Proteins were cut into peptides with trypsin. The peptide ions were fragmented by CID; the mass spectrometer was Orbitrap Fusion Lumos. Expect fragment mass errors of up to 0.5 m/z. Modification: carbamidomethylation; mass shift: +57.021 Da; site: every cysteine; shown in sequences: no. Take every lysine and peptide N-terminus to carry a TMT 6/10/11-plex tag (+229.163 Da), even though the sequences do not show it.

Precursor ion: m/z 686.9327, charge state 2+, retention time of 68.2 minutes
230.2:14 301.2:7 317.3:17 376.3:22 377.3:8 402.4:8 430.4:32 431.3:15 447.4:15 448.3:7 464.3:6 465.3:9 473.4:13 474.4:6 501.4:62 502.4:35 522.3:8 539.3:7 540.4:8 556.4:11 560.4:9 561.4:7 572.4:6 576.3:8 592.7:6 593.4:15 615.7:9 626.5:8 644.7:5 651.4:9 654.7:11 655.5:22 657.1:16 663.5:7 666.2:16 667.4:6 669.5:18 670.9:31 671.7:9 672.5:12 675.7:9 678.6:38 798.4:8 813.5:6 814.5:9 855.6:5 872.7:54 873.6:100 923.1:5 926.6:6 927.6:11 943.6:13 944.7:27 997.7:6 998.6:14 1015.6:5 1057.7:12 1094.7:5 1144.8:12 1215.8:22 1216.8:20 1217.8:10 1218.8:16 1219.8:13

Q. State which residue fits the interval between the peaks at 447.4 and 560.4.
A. The peaks are 113.0 apart, matching leucine or isoleucine (L/I) with residue mass 113.1.

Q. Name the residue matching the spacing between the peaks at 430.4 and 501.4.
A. The gap amounts to 71.0; the matching residue is alanine (A) at residue mass 71.0.

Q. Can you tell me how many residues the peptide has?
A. It contains 9 residues.

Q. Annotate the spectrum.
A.
| m/z | ion |
|---|---|
| 376.3 | y1 |
| 447.4 | y2 |
| 560.4 | y3 |
| 872.7 | y6 |
| 943.6 | y7 |
| 317.3 | b1 |
| 430.4 | b2 |
| 501.4 | b3 |
| 813.5 | b6 |
| 997.7 | b8 |
| 855.6 | y6-NH3 |
| 402.4 | a2 |
| 473.4 | a3 |
| 377.3 | y1 13C |

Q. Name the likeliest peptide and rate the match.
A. SLAPSQLAK, 0.99

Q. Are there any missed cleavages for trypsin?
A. Missed sites: 0.

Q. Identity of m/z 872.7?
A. m/z 872.7 is labelled y6, which refers to the last 6 residues (PSQLAK), charge 1+.

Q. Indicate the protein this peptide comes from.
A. DNA repair and recombination protein RAD54-like (RAD54L, Q92698), residues 4 to 12.